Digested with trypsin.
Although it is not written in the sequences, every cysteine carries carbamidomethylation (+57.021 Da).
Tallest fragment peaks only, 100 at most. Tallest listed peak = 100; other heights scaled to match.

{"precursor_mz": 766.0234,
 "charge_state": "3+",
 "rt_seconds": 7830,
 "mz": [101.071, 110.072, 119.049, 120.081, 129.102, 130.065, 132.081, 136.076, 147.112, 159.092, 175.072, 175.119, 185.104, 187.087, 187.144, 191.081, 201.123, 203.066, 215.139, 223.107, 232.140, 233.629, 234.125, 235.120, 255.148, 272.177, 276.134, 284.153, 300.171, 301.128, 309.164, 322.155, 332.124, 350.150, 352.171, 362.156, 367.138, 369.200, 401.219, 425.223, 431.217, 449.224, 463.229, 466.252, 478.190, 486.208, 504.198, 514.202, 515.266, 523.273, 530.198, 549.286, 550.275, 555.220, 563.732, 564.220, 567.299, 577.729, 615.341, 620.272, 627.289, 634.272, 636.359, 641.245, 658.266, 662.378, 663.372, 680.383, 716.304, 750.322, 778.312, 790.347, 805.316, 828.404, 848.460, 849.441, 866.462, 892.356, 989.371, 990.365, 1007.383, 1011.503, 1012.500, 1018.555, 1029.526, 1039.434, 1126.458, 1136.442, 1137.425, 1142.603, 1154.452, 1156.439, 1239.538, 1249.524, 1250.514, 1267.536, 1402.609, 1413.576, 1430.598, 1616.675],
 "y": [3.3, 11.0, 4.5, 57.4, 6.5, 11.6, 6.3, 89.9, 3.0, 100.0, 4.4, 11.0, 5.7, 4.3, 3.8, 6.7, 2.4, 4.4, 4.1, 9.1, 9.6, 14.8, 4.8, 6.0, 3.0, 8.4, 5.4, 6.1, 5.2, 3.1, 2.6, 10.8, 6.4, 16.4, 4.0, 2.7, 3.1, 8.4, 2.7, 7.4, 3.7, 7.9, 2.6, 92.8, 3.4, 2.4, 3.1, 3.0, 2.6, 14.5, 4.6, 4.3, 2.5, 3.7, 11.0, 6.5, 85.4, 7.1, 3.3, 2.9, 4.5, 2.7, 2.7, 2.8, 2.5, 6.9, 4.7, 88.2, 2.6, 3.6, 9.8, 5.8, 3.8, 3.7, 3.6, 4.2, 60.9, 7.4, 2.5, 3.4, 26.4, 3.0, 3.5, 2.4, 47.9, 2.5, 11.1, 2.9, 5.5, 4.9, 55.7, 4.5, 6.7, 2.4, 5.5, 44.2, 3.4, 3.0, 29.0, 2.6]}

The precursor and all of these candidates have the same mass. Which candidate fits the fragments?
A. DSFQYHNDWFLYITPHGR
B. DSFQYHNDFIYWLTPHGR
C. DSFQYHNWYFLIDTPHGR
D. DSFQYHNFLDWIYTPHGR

Candidate B, DSFQYHNDFIYWLTPHGR.

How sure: 0.99
Peak identities:
y1: 175.119
y2: 232.140
y3: 369.200
y3^2: 185.104
y4: 466.252
y4^2: 233.629
y5: 567.299
y5^2: 284.153
y6: 680.383
y7: 866.462
y8: 1029.526
y8^2: 515.266
y9: 1142.603
y13^2: 828.404
b2: 203.066
b4: 478.190
b6: 778.312
b7: 892.356
b8: 1007.383
b8^2: 504.198
b9: 1154.452
b9^2: 577.729
b10: 1267.536
b10^2: 634.272
b11: 1430.598
b12: 1616.675
y3-NH3: 352.171
y4-NH3: 449.224
y5-H2O: 549.286
y5-NH3: 550.275
y6-H2O: 662.378
y7-NH3: 849.441
y7-NH3^2: 425.223
y8-NH3: 1012.500
b3-H2O: 332.124
b8-H2O: 989.371
b8-NH3: 990.365
b9-H2O: 1136.442
b9-NH3: 1137.425
b10-H2O: 1249.524
b10-NH3: 1250.514
b11-NH3: 1413.576
a2: 175.072
a6: 750.322
a9: 1126.458
a10: 1239.538
a11: 1402.609
internal-LT-CO: 187.144
internal-LT: 215.139
internal-PH: 235.120
internal-WL-CO: 272.177
internal-FQ: 276.134
internal-WL: 300.171
internal-YH: 301.128
internal-YW-CO: 322.155
internal-YW: 350.150
internal-HND: 367.138
internal-WLT: 401.219
internal-HNDF: 514.202
internal-YHND: 530.198
imm(Q): 101.071
imm(H): 110.072
imm(F): 120.081
imm(Y): 136.076
imm(W): 159.092